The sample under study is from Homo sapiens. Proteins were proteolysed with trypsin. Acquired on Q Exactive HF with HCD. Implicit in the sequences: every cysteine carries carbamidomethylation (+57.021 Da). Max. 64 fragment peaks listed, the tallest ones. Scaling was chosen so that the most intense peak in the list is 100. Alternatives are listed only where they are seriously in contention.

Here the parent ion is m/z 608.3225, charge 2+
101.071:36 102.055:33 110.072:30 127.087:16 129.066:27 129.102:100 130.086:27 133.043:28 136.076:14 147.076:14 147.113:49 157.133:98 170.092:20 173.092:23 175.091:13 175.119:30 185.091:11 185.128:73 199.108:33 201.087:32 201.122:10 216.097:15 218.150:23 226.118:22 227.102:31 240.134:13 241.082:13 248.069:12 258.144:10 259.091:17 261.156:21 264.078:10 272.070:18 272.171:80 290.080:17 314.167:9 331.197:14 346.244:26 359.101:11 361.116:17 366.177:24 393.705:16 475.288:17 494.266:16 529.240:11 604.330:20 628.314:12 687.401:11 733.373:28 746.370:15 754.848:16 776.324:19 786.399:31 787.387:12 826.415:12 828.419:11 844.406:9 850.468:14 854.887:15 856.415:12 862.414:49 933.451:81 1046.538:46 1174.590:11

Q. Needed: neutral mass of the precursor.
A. From (m/z − 1.00728) × 2 we get 1214.630 Da.

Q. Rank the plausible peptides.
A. IDHYVVEVNK 99%

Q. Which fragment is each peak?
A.
147.113: y1
261.156: y2
687.401: y6
850.468: y7
494.266: y8^2+
366.177: b3
529.240: b4
628.314: b5
856.415: b7
129.102: y1-H2O
130.086: y1-NH3
201.122: a2
828.419: a7
102.055: imm E
110.072: imm H
136.076: imm Y